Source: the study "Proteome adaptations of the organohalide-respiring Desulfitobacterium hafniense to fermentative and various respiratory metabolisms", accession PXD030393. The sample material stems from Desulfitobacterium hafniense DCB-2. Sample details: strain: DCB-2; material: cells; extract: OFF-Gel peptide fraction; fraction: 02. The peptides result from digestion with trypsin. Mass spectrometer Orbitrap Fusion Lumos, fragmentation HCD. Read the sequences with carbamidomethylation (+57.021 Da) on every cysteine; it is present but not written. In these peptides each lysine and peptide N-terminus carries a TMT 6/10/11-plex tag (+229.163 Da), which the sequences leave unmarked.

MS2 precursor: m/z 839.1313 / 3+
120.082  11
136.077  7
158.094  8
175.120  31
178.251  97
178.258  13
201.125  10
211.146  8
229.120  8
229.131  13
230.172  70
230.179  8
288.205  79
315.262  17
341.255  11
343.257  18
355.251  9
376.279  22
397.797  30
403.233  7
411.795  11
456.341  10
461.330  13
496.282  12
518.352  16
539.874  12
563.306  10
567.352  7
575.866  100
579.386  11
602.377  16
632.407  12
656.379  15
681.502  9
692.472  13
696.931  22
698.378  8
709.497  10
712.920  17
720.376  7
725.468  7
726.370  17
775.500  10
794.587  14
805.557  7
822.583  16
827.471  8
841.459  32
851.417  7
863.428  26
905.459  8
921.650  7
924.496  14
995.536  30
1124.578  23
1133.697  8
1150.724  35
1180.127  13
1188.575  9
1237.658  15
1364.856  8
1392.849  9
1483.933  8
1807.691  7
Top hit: RPLLLVNDLEAM(+15.99)GQGLM(+15.99)DLR
How sure: 99%
Alternatives: none in contention
Formula: C105[13C]4H188N29[15N]O33S2
Monoisotopic mass: 2514.3501 Da
Error: +8.7 ppm
Share of listed intensity explained: 53%
Bond coverage: 12 of 19
Protein: Glucokinase (glk, B8G1E1)
Position in protein: 106-125
Protein's organism: Desulfitobacterium hafniense
Order not fixed by the main ion series: R1-L4, A11-M12, G13-Q14, G15-M17
Ions assigned: b8^2 at 575.866; y2 at 288.205; tag ion at 230.172; b8 at 1150.724; y8-CH4SO at 841.459; y1 at 175.120; b10^2 at 696.931; b5 at 822.583; b7^2 at 518.352; y6-CH4SO at 656.379; a5 at 794.587; b4-NH3 at 692.472; b6^2 at 461.330; b9^2 at 632.407; b3-NH3 at 579.386; b5^2 at 411.795; b4 at 709.497; b4^2 at 355.251; y11-CH4SO at 1188.575; a4 at 681.502; b10 at 1392.849; a10 at 1364.856; y1-NH3 at 158.094; b8-NH3 at 1133.697; y8 at 905.459; y6 at 720.376; b8-NH3^2 at 567.352; y3 at 403.233; b6 at 921.650; b5-NH3 at 805.557